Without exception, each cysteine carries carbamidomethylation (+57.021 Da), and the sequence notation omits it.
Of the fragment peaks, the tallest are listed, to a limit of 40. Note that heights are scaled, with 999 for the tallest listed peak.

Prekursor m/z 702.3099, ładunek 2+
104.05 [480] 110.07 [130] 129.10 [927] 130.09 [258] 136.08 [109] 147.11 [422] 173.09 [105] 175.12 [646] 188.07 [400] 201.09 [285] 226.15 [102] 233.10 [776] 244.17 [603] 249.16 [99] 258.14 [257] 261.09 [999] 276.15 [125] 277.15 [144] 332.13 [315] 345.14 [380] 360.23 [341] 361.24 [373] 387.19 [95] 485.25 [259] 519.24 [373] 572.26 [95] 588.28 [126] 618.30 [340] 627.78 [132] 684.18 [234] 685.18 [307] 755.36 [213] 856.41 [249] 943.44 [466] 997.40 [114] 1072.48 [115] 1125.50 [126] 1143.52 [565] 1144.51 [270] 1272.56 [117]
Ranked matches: {"MEAESTHVNEEK": 0.99}
Mods: none
Molecular formula: C56H90N16O24S
Calculated monoisotopic mass: 1402.6035 Da
Error: +1.3 ppm
Intensity explained: 64%
Cleavages seen: 10 of 11
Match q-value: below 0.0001
Precursor neutral mass: 1402.605 Da
Stretches of unproven order: N9-E10
Ions assigned: 104.05 imm M; 110.07 imm H; 129.10 y1-H2O; 130.09 y1-NH3; 147.11 y1; 173.09 internal EA-CO; 201.09 internal EA; 233.10 a2; 258.14 y2-H2O; 261.09 b2; 276.15 y2; 332.13 b3; 387.19 y3-H2O; 519.24 y4; 572.26 y10 2+; 618.30 y5; 627.78 y11-H2O 2+; 755.36 y6; 856.41 y7; 943.44 y8; 1072.48 y9; 1125.50 y10-H2O; 1143.52 y10; 1272.56 y11

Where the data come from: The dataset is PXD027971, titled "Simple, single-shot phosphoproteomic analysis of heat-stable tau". The study covers Macaca mulatta and Rattus norvegicus. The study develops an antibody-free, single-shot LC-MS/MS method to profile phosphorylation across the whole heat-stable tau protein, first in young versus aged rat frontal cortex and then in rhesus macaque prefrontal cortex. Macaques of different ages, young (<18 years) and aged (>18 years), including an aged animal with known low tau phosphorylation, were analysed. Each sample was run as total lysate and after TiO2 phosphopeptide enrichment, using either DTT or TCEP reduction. Recorded for this sample: material: dorsolateral prefrontal cortex; time: 15.5 years of age; age group: young; extract: heat-stable fraction, total lysate (unenriched). The proteins underwent trypsin digestion. Acquired on Q Exactive.